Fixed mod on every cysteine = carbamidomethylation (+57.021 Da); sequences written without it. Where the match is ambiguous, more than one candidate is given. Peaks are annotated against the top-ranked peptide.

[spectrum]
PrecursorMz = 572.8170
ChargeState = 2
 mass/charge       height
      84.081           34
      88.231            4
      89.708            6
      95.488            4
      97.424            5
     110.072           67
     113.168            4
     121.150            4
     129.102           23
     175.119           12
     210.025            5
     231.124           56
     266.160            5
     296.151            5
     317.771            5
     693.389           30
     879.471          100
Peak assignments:
m/z 175.119: y1+ +R
m/z 693.389: y5+
m/z 879.471: y6+ +W
m/z 266.160: b2+ +KH
m/z 84.081: imm(K-NH3)
m/z 110.072: imm(H)
Peptide call: KHWELYIR
ID confidence: high, 90%
Mods: none
Molecular formula: C55H81N15O12
Mass error: +0.5 ppm
Share of listed intensity explained: 67%
Backbone bonds with an ion: 3 of 7
Protein match: Putative FAD/NAD(P)-binding oxidoreductase (NVIE_007970, A0A060HP89)
Taxon: Nitrososphaera viennensis
Order taken from the database: K1-H2, E4-I7

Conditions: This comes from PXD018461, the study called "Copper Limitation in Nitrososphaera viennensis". The material is from Nitrososphaera viennensis EN76. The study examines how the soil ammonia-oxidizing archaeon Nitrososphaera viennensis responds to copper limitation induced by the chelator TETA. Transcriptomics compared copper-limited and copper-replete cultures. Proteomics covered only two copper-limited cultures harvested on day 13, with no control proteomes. Experimental condition: strain: EN76; material: cells; treatment: copper limitation (TETA chelator); time: 13 days; extract: TRIzol protein extract. Digestion enzyme: trypsin. Spectrometer: Q Exactive Plus. Fragments with a clear isotope pattern were recalculated as singly charged ions.